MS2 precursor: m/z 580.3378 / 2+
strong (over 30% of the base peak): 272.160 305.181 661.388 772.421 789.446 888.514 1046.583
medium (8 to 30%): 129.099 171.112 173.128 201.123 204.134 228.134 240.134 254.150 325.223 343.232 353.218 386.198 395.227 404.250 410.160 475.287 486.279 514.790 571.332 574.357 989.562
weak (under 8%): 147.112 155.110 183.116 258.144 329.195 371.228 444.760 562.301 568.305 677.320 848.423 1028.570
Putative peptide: IGTVQSVAVTGK, probability 99%
Modified residues: none
Chemical formula: C50H90N14O17
Taxon: Heligmosomoides polygyrus
Stretches of unproven order: none
Explained peaks:
147.112: y1
171.112: b2
173.128: TV-CO internal
201.123: TV internal
204.134: y2
228.134: VQ internal
240.134: GTV-H2O internal
254.150: b3-H2O
258.144: GTV internal
272.160: b3
305.181: y3
343.232: a4
353.218: b4-H2O
371.228: b4
395.227: y8(2+)
404.250: y4
444.760: y9(2+)
475.287: y5
486.279: y10-H2O(2+)
514.790: y11-H2O(2+)
568.305: b6-H2O
571.332: precursor-H2O(2+)
574.357: y6
661.388: y7
772.421: y8-NH3
789.446: y8
888.514: y9
989.562: y10
1028.570: y11-H2O
1046.583: y11

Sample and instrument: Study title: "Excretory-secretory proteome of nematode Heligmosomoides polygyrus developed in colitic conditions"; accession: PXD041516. The analysed material came from Heligmosomoides polygyrus bakeri. Sample details: material: excretory-secretory products; time: L4 stage (6 days post infection). The sample was digested using trypsin. Which instrument? LTQ Orbitrap Elite.